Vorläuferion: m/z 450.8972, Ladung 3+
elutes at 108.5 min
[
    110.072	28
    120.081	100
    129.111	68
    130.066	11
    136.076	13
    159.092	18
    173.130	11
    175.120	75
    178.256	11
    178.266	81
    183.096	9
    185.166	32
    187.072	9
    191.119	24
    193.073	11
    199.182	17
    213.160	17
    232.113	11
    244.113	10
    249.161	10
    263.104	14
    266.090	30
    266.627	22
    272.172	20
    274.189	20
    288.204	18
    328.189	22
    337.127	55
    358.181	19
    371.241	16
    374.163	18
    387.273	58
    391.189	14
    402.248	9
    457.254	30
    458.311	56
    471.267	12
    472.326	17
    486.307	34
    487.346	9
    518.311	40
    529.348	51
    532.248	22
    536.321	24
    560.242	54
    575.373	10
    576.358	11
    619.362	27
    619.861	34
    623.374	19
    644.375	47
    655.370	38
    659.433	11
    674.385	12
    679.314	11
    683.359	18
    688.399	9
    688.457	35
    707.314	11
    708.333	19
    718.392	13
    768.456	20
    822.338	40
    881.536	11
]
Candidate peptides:
1. RC(+57.02)GWFDAALVR (confidence 99%)
PTMs: carbamidomethylation on C2; Formula: C60H91N19O15S; Theoretical neutral mass: 1349.6663 Da; Error: +2.6 ppm; Intensity explained: 35%; Backbone bonds with an ion: 8 of 10; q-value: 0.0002; Source protein: Adenylosuccinate synthetase (purA, Q2K4X9); Location: 308-318; Species: Rhizobium etli; Measured neutral mass: 1349.670 Da; Order not fixed by the main ion series: R1-G3
Interpreted peaks: 175.120 (y1), 274.189 (y2), 387.273 (y3), 458.311 (y4), 529.348 (y5), 644.375 (y6), 374.163 (b3), 560.242 (b4), 707.314 (b5), 822.338 (b6), 532.248 (a4), 679.314 (a5), 120.081 (F immonium), 159.092 (W immonium)

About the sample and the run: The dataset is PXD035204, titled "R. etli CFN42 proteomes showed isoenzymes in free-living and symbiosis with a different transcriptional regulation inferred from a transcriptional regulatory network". The sample was obtained from Rhizobium etli CFN 42. Experimental condition: strain: CFN42; material: bacteroids from root nodules; setting: symbiosis with Phaseolus vulgaris; time: 18 days post-inoculation. Digestion enzyme: trypsin. Fragmentation was carried out by HCD, with LTQ as the instrument.